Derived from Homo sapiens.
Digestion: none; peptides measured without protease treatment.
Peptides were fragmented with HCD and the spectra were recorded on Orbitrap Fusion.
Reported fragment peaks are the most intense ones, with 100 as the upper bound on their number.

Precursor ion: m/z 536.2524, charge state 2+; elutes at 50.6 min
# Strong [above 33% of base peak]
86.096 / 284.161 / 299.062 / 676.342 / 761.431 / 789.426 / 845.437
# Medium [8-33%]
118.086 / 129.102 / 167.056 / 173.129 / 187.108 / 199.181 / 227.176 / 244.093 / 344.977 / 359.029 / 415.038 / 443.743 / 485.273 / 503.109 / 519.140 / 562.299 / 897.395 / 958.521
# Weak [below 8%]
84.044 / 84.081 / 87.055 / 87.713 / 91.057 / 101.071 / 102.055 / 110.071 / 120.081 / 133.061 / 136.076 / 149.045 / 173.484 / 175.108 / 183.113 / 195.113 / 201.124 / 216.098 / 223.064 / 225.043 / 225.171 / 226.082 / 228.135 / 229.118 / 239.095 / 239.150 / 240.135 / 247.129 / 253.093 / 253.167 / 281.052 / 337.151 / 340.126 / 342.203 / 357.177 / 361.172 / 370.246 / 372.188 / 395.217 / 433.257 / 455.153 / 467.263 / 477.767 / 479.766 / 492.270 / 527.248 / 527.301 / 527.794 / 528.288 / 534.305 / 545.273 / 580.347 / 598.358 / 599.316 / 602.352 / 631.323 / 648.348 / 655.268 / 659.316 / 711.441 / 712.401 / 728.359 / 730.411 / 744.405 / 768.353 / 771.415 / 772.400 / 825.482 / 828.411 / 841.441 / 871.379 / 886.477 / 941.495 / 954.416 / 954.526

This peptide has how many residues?
Length: 10 residues.

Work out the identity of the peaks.
84.044: imm E-H2O; 86.096: imm L/I; 102.055: imm E; 110.071: imm H; 118.086: y1; 173.129: a2; 175.108: y2; 183.113: b2-H2O; 201.124: b2; 527.248: prec-H2O 2+; 655.268: b6; 768.353: b7; 871.379: y8; 897.395: b8; 954.416: b9

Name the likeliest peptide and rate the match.
SLDSHDLEGV
Confidence: 95%
Further peaks fit a co-eluting peptide: ILDQKINEV (2+), giving 227.176: b2; 247.129: y2; 342.203: b3; 361.172: y3; 598.358: b5; 602.352: y5; 711.441: b6; 730.411: y6; 825.482: b7; 845.437: y7; 954.526: b8; 958.521: y8